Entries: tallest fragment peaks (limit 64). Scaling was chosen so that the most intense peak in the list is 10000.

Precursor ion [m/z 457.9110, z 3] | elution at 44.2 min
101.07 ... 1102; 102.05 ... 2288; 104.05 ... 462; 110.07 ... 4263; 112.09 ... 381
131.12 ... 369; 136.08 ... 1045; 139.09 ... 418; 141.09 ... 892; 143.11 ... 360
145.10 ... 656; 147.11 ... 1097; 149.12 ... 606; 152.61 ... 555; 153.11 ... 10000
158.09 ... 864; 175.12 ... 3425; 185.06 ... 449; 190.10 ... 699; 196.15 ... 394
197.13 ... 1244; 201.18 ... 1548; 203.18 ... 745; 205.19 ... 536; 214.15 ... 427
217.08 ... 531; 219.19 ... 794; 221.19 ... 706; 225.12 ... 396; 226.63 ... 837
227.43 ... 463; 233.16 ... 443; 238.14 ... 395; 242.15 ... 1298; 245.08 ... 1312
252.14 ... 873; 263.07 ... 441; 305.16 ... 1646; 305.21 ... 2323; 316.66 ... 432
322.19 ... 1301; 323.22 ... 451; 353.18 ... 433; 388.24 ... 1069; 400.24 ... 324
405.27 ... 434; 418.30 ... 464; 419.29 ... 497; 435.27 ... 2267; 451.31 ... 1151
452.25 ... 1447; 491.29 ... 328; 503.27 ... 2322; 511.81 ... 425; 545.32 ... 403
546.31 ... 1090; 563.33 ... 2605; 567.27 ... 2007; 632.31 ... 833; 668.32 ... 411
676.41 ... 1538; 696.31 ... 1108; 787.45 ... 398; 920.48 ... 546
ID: (+304.21)-M(+15.99)DELQLFR
Estimated confidence: very high, 99%
Runners-up: nothing close
Molecular formula: C53[13C]7H98N15[15N]O18S
Mass error: -4.3 ppm
Order taken from the database: none
What each peak is: y1 at 175.12, y4 at 563.33, whole tag at 305.21, b2-CH4SO at 503.27, imm E at 102.05, y3 at 435.27, b2 at 567.27, y2-NH3 at 305.16, y5 at 676.41, b1 at 452.25, y2 at 322.19, b3 at 696.31, imm Q at 101.07, y4-NH3 at 546.31, y1-NH3 at 158.09, b3-CH4SO at 632.31, y7 at 920.48, imm M at 104.05, a3 at 668.32, y6-H2O at 787.45, imm R-NH3 at 112.09

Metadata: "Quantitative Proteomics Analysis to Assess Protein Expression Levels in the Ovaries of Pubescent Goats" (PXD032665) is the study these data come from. This sample is of Capra hircus origin. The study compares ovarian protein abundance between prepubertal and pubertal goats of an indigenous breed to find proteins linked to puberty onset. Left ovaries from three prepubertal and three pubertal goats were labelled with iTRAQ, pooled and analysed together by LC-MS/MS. Conditions of this sample: strain: Anhui white goat; material: ovary; itraq mix: prepubertal and pubertal ovaries. Proteolysis was carried out with trypsin. Acquisition instrument: Q Exactive HF.